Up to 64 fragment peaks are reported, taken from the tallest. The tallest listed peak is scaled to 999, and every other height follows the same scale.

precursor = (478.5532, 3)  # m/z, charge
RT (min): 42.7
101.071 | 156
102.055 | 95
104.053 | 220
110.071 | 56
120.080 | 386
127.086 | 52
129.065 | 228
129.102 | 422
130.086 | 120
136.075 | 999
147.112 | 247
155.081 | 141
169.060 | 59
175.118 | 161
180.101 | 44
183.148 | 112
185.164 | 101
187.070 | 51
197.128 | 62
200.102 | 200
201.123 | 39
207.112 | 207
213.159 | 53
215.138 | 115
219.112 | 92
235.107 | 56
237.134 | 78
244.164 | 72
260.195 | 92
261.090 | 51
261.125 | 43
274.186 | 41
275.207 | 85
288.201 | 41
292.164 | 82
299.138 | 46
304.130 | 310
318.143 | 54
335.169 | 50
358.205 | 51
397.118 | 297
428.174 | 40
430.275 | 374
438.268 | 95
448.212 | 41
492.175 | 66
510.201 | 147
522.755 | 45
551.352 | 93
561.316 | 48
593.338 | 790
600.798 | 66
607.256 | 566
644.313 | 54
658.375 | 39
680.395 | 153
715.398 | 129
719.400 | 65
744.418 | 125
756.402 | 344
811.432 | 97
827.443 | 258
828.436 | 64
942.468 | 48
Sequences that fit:
- M[Oxidation]SQEMMELYKK [0.85]
- MSQEM[Oxidation]MELYKK [0.10]
- MSQEMM[Oxidation]ELYKK [0.05]
PTMs: oxidation on M1 | Molecular formula: C60H100N14O20S3 | Calculated mass: 1432.6400 Da | Mass error: -1.6 ppm | Share of listed intensity explained: 31% | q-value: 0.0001 | Protein's organism: Vibrio cholerae | Neutral mass: 1432.638 Da | Order not fixed by the main ion series: M1-E4
Peak assignments under the best match:
* 101.071 = immonium Q
* 102.055 = immonium E
* 104.053 = immonium M
* 129.102 = y1-H2O+
* 130.086 = y1-NH3+
* 136.075 = immonium Y
* 147.112 = y1+
* 275.207 = y2+
* 428.174 = b4-CH4SO+
* 438.268 = y3+
* 492.175 = b4+
* 551.352 = y4+
* 680.395 = y5+
* 811.432 = y6+
* 942.468 = y7+

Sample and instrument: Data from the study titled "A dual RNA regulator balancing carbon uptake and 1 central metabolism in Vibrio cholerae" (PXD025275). Sample source (organism): Vibrio cholerae O1 biovar El Tor str. N16961. Recorded for this sample: material: cell lysate immunoprecipitate; genotype: wild type with SPA-tagged vcdP over-expression plasmid; treatment: anti-FLAG pull-down; medium: LB; time: mid-log phase. The proteins were cleaved with trypsin. Fragment spectra were generated by HCD and measured on Q Exactive Plus.